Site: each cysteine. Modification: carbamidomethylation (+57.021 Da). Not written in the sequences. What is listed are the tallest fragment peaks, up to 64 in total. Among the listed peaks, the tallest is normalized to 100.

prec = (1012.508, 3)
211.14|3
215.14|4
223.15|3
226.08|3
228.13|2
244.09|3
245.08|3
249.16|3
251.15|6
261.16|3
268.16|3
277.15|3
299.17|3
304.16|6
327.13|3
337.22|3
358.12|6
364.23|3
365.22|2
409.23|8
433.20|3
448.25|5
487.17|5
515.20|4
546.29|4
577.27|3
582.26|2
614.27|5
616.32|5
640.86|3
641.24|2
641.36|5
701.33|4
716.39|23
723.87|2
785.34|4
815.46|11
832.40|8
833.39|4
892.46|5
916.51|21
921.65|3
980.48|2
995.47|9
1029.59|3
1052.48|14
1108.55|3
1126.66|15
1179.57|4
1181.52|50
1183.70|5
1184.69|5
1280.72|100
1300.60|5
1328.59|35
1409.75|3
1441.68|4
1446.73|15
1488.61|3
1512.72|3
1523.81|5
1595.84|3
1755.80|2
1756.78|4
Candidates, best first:
1. LHLHDTDYGEFLANEPGPLTVGIIEER: very high, 99%
Chemical formula: C136H207N35O44 | Calculated monoisotopic mass: 3034.5036 Da | Intensity explained: 75% | Cleavages seen: 20 of 26 | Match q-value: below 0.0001 | From protein: V-type proton ATPase subunit (A0A3Q0KI67) | Neutral mass: 3034.502 Da
Fragment annotation:
211.14|3 (internal PL)
215.14|4 (internal LT)
223.15|3 (a2)
226.08|3 (internal NE-18)
228.13|2 (?)
244.09|3 (internal NE)
245.08|3 (?)
249.16|3 (?)
251.15|6 (b2)
261.16|3 (internal FL)
268.16|3 (internal GPL)
277.15|3 (?)
299.17|3 (internal LAN)
304.16|6 (y2)
327.13|3 (?)
337.22|3 (?)
358.12|6 (?)
364.23|3 (b3)
365.22|2 (internal PGPL)
409.23|8 (?)
433.20|3 (y3)
448.25|5 (?)
487.17|5 (?)
515.20|4 (?)
546.29|4 (y4)
577.27|3 (?)
582.26|2 (b10-18^2)
614.27|5 (?)
616.32|5 (b5)
640.86|3 (y12^2)
641.24|2 (?)
641.36|5 (y5-18)
701.33|4 (?)
716.39|23 (y6)
723.87|2 (?)
785.34|4 (?)
815.46|11 (y7)
832.40|8 (b7)
833.39|4 (?)
892.46|5 (?)
916.51|21 (y8)
921.65|3 (?)
980.48|2 (?)
995.47|9 (b8)
1029.59|3 (y9)
1052.48|14 (b9)
1108.55|3 (?)
1126.66|15 (y10)
1179.57|4 (?)
1181.52|50 (b10)
1183.70|5 (?)
1184.69|5 (?)
1280.72|100 (y12)
1300.60|5 (a11)
1328.59|35 (b11)
1409.75|3 (y13)
1441.68|4 (b12)
1446.73|15 (?)
1488.61|3 (?)
1512.72|3 (b13)
1523.81|5 (y14)
1595.84|3 (?)
1755.80|2 (b15)
1756.78|4 (?)

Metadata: Sample source (organism): Schistosoma mansoni. Experimental condition: material: male head; time: adult, 45 days after mouse infection; sex: male. The enzyme used for digestion was trypsin.